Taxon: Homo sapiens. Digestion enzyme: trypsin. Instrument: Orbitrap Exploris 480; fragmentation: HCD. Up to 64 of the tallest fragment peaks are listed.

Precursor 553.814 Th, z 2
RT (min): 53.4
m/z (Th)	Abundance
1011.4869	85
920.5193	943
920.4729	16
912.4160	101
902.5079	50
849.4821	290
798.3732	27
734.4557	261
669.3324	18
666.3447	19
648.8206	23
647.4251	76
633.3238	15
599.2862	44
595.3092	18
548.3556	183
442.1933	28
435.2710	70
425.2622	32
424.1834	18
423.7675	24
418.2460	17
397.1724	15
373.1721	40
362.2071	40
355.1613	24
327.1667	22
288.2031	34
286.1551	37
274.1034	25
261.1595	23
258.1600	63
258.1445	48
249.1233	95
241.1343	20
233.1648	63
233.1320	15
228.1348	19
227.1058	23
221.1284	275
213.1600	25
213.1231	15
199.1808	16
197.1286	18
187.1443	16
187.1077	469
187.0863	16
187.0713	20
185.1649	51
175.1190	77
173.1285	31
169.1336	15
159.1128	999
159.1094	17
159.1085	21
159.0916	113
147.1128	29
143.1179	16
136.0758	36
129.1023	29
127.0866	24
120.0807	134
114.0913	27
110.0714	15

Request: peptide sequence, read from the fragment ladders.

The precursor's neutral mass is 1105.613 Da, given m/z 553.814 and charge 2+.

y ions read from the C-terminal end; the starting point is water plus a proton (19.018):
y1 175.1190: +156.1012 = R
y2 288.2031: +113.0841 = L/I
y3 435.2710: +147.0679 = F
y4 548.3556: +113.0846 = L/I
y5 647.4251: +99.0695 = V
y6 734.4557: +87.0306 = S
y7 849.4821: +115.0264 = D
y8 920.5193: +71.0372 = A
How far from the last y ion to MH+? 186.10 = a gap (could be S + V, in either order)

b series from the N-terminal end, starting value H+ (1.007):
b2 187.1077: +186.1004 = a gap (could be S + V, in either order)
b3 258.1445: +71.0368 = A
b4 373.1721: +115.0276 = D

That gives <186.1004>ADSVLFLR; these steps do not settle the rest. Any L could be I.

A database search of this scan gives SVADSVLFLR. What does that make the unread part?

SV accounts for the 186.1004 gap (calc. 186.100).
Whole peptide: calculated 1105.613 Da, measured 1105.613.

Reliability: very strong, 99%
Assignments: {"159.11": "a_2", "920.52": "y_8", "187.11": "b_2", "849.48": "y_7", "734.46": "y_6", "548.36": "y_4", "120.08": "immonium F", "175.12": "y_1", "647.43": "y_5", "435.27": "y_3", "233.16": "internal-LF-CO", "185.16": "internal-VL-CO", "902.51": "y_8-H2O", "258.14": "b_3", "373.17": "b_4", "288.20": "y_2", "442.19": "b_5-H2O", "274.10": "internal-ADS", "213.16": "internal-VL", "355.16": "b_4-H2O", "261.16": "internal-LF", "187.07": "internal-AD", "418.25": "y_3-NH3"}
Likely co-fragmented peptide: TFLVWVNEEDHLR/3 at m/z 553.28, with b_2 249.12, b_3 362.21, y_3 425.26, y_5 669.33, y_6 798.37, y_7 912.42, y_8 1011.49